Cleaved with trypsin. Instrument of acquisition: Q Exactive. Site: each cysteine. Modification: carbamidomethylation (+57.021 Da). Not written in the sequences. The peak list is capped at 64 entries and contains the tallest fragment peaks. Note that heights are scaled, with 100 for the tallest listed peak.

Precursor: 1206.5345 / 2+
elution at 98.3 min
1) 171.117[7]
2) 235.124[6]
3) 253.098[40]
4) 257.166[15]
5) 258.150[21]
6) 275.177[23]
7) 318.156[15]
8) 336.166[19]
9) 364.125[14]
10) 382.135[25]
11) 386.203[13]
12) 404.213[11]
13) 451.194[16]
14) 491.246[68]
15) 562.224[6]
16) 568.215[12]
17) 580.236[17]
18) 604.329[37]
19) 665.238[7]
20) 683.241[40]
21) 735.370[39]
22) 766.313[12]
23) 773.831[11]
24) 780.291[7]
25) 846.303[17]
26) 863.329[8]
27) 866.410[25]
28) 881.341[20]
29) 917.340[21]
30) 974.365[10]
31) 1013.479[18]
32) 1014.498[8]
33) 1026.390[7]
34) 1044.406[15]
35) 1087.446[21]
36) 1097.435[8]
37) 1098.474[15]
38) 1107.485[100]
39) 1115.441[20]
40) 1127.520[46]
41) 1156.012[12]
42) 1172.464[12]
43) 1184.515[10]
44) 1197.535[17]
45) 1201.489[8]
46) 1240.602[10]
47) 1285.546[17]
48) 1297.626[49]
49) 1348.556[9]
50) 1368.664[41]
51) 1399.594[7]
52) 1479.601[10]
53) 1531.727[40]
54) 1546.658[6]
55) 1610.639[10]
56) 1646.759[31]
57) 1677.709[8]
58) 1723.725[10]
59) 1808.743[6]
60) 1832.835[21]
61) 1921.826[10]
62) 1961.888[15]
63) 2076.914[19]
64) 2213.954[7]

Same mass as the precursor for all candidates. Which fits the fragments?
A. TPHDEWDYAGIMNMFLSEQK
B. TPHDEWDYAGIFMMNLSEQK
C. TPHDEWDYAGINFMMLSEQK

Option C: TPHDEWDYAGINFMMLSEQK. Matches (b and y ions) = 27 for A, 27 for B and 33 for C.

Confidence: 99%
Labelled peaks:
- y3, 404.213
- y4, 491.246
- y5, 604.329
- y6, 735.370
- y7, 866.410
- y8, 1013.479
- y9, 1127.520
- y10, 1240.602
- y11, 1297.626
- y12, 1368.664
- y13, 1531.727
- y14, 1646.759
- y15, 1832.835
- y16, 1961.888
- y17, 2076.914
- y18, 2213.954
- y18 2+, 1107.485
- y19 2+, 1156.012
- b3, 336.166
- b4, 451.194
- b5, 580.236
- b6, 766.313
- b7, 881.341
- b8, 1044.406
- b9, 1115.441
- b10, 1172.464
- b11, 1285.546
- b12, 1399.594
- b13, 1546.658
- b13 2+, 773.831
- b14, 1677.709
- b15, 1808.743
- b16, 1921.826
- y3-H2O, 386.203
- y18-H2O 2+, 1098.474
- b3-H2O, 318.156
- b5-H2O, 562.224
- b7-H2O, 863.329
- b8-H2O, 1026.390
- b9-H2O, 1097.435
- a9, 1087.446
- parent-H2O 2+, 1197.535
- int. HDE-H2O, 364.125
- int. HDE, 382.135
- int. HDEW, 568.215
- int. PHDEWD, 780.291